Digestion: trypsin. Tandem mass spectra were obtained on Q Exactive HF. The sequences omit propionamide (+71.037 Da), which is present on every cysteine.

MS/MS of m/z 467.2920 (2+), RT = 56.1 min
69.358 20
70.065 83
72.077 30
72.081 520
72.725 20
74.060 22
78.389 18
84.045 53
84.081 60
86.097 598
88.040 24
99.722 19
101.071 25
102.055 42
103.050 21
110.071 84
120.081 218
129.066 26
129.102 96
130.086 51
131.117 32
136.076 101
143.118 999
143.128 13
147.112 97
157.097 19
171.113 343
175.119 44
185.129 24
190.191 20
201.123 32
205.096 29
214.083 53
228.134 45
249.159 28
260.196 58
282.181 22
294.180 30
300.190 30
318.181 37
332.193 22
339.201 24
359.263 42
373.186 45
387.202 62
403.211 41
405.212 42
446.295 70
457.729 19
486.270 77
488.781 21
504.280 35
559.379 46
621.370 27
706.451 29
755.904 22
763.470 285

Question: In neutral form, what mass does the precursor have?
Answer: Evaluating 2 × (m/z − 1.00728) gives 932.569 Da.

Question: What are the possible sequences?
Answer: AVGFISVLK
How sure: 99%

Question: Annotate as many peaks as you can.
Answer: 72.08: Imm-V, 84.08: Imm-K-NH3, 86.10: Imm-L/I, 120.08: Imm-F, 129.10: y1-H2O+, 130.09: y1-NH3+, 143.12: a2+, 147.11: y1+, 157.10: int(VG), 171.11: b2+, 201.12: int(IS), 205.10: int(GF), 228.13: b3+, 260.20: y2+, 282.18: int(ISV-H2O), 300.19: int(ISV), 318.18: int(GFI), 359.26: y3+, 405.21: int(GFIS), 446.30: y4+, 559.38: y5+, 706.45: y6+, 763.47: y7+

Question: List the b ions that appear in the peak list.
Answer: b2 and b3.